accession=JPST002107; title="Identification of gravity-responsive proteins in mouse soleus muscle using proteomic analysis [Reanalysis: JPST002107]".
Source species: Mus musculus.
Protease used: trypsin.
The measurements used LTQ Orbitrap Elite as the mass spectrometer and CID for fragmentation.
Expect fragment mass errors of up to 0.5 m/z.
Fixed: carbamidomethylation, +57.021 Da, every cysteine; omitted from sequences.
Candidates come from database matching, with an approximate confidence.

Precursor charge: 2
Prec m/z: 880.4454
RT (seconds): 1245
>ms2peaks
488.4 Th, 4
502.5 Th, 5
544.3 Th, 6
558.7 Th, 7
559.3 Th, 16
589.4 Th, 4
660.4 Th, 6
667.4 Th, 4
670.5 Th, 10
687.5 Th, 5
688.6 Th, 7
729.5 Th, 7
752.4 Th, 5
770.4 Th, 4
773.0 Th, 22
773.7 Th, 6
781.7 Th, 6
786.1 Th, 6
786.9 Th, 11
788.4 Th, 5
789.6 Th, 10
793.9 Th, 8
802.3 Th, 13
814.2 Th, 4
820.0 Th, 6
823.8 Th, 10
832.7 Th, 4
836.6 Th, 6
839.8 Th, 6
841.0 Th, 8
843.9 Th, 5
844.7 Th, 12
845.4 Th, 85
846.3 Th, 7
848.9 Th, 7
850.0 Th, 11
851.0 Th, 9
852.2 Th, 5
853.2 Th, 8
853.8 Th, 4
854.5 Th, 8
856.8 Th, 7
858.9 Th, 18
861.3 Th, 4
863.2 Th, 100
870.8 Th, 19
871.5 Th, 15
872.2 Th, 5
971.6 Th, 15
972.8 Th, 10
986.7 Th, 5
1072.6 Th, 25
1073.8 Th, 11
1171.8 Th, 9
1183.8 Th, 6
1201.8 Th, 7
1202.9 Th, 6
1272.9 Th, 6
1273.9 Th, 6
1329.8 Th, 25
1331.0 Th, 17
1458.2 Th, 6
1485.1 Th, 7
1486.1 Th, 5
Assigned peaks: {"502.5": "y4", "559.3": "y5 +G", "687.5": "y6 +Q", "971.6": "y9 +GQV", "1072.6": "y10 +T", "1171.8": "y11 +V", "1272.9": "y12 +T", "1329.8": "y13 +G", "773.0": "y15++ +SK", "823.8": "y16++ +T", "488.4": "b5", "589.4": "b6 +T", "688.6": "b7 +V", "789.6": "b8 +T", "1201.8": "b12", "1183.8": "b12-H2O", "660.4": "a7", "670.5": "b7-H2O or y6-NH3", "871.5": "parent-H2O++", "1202.9": "b12 isotope", "1331.0": "y13 isotope"}
Shortlist: {"NTSKGTVTGQVQGPEEK": "99%"}
Chemical formula: C72H122N22O29
Calculated monoisotopic mass: 1758.8748 Da
Precursor error: +0.8 ppm
Intensity explained: 32%
Bond coverage: 10 of 16
Protein match: Acylphosphatase-2 (Acyp2, P56375)
Protein's organism: Mus musculus
Observed mass: 1758.876 Da